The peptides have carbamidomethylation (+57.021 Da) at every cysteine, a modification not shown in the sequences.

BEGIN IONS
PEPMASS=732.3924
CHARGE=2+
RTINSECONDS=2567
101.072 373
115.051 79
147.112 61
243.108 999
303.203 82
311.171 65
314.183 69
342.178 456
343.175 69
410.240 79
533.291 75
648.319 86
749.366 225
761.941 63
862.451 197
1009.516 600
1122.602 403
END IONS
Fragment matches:
- y1, 147.112
- y3, 303.203
- y5, 533.291
- y6, 648.319
- y7, 749.366
- y8, 862.451
- y9, 1009.516
- y10, 1122.602
- b2, 115.051
- b3, 243.108
- b4, 342.178
- a4, 314.183
- imm Q, 101.072
Proposed sequence: GGQVIFITDTEGVK, near certain, 99%
Modified residues: none | Formula: C65H106N16O22 | Matched intensity: 93% | Organism: Caulobacter vibrioides | Neutral mass: 1462.770 Da | Residues whose order the peaks leave open: T10-E11, G12-V13

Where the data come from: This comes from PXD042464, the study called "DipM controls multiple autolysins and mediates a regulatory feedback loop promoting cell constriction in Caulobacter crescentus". The sample analysed here came from Caulobacter vibrioides. Sample conditions: strain: NA1000 derivative; material: cells; extract: anti-FLAG co-immunoprecipitation after formaldehyde crosslinking. Proteins were proteolysed with trypsin. Fragment spectra were generated by HCD and measured on Q Exactive Plus.